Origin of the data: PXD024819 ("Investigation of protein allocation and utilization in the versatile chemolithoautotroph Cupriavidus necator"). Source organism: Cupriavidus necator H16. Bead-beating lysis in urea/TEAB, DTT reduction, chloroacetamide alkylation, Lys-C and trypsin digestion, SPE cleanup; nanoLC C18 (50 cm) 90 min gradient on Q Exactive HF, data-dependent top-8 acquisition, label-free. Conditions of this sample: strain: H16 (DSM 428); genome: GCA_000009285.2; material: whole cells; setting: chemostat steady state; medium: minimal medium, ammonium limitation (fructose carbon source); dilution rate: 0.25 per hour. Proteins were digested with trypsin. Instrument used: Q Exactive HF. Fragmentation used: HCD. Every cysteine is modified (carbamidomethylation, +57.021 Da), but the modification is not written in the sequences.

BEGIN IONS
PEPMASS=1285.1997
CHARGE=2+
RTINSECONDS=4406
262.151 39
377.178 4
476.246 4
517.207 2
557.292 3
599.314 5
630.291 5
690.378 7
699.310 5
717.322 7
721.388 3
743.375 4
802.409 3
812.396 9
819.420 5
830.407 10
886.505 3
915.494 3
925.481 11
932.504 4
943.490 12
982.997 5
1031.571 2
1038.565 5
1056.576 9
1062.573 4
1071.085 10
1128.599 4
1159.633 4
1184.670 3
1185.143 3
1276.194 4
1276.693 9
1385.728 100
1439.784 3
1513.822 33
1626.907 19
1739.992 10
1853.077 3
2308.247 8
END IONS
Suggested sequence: SLLDQCLLLKPEQVIETIVDSR
Posterior probability: 99%
Close rivals: none
PTMs: only the fixed ones; Chemical formula: C112H193N29O37S; Matched intensity: 93%; Backbone bonds with an ion: 17 of 21
Marked peaks: 262.151 -> y2; 377.178 -> y3; 476.246 -> y4; 517.207 -> LDQC internal; 557.292 -> b5; 690.378 -> y6; 699.310 -> b6-H2O; 717.322 -> b6; 802.409 -> a7; 812.396 -> b7-H2O; 819.420 -> y7; 830.407 -> b7; 915.494 -> a8; 925.481 -> b8-H2O; 932.504 -> y8; 943.490 -> b8; 1031.571 -> y9; 1038.565 -> b9-H2O; 1056.576 -> b9; 1062.573 -> y18-NH3²⁺; 1071.085 -> y18²⁺; 1128.599 -> y19²⁺; 1159.633 -> y10; 1184.670 -> b10; 1185.143 -> y20²⁺; 1276.194 -> precursor-H2O²⁺; 1276.693 -> precursor-NH3²⁺; 1385.728 -> y12; 1513.822 -> y13; 1626.907 -> y14; 1739.992 -> y15; 1853.077 -> y16; 2308.247 -> b20